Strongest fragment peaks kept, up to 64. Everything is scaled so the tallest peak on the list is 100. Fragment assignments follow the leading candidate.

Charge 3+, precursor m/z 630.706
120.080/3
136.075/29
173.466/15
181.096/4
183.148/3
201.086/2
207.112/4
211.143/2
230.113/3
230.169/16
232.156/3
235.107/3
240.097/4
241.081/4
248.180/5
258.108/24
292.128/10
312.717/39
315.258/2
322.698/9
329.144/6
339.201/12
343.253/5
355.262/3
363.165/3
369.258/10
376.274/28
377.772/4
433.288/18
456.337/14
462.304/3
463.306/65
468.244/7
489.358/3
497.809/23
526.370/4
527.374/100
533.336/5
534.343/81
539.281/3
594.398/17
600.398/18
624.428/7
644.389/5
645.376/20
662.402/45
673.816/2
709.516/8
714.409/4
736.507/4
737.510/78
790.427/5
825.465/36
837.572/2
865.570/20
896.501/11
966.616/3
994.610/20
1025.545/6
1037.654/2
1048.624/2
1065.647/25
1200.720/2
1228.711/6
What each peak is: 376.274 is y1, 463.306 is y2, 232.156 is y2²⁺, 534.343 is y3, 662.402 is y4, 825.465 is y5, 896.501 is y6, 1025.545 is y7, 343.253 is b1, 456.337 is b2, 527.374 is b3, 624.428 is b4, 737.510 is b5, 865.570 is b6, 994.610 is b7, 1065.647 is b8, 1228.711 is b9, 644.389 is y4-H2O, 645.376 is y4-NH3, 322.698 is y4-H2O²⁺, 1048.624 is b8-NH3, 315.258 is a1, 709.516 is a5, 837.572 is a6, 966.616 is a7, 1037.654 is a8, 1200.720 is a9, 183.148 is internal-PI-CO, 201.086 is internal-EA, 207.112 is internal-AY-CO, 211.143 is internal-PI, 230.113 is internal-QE-CO, 235.107 is internal-AY, 240.097 is internal-QE-H2O, 258.108 is internal-QE, 292.128 is internal-YQ, 329.144 is internal-QEA, 339.201 is internal-PIQ, 363.165 is internal-AYQ, 468.244 is internal-PIQE, 539.281 is internal-PIQEA, 136.075 is imm Y, 230.169 is whole tag
Possible peptides:
- [+229.1629]-LLAPIQEAYQASK[+229.1629] | confident
Modified residues: a TMT 6/10/11-plex tag on the N-terminus and a TMT 6/10/11-plex tag on K13
Elemental formula: C81[13C]8H146N18[15N]2O24
Calculated mass: 1889.1028 Da
Intensity explained: 79%
Bonds covered: 12 of 12
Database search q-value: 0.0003
Protein match: Tyrosine--tRNA ligase (CTHT_0045260, G0S9B8)
Position in protein: 325-337
Measured neutral mass: 1889.096 Da

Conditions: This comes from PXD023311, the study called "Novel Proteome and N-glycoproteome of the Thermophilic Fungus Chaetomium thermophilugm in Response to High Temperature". Biological source: Thermochaetoides thermophila. Sample details: strain: CGMCC 3.17990; material: mycelium; medium: CCM medium; time: 3 days growth; temperature: 30, 50 and 55 °C mixed in one TMT set; fraction: 17. Peptides were produced with trypsin as the protease. The instrument was Q Exactive Plus, and the fragmentation method was HCD.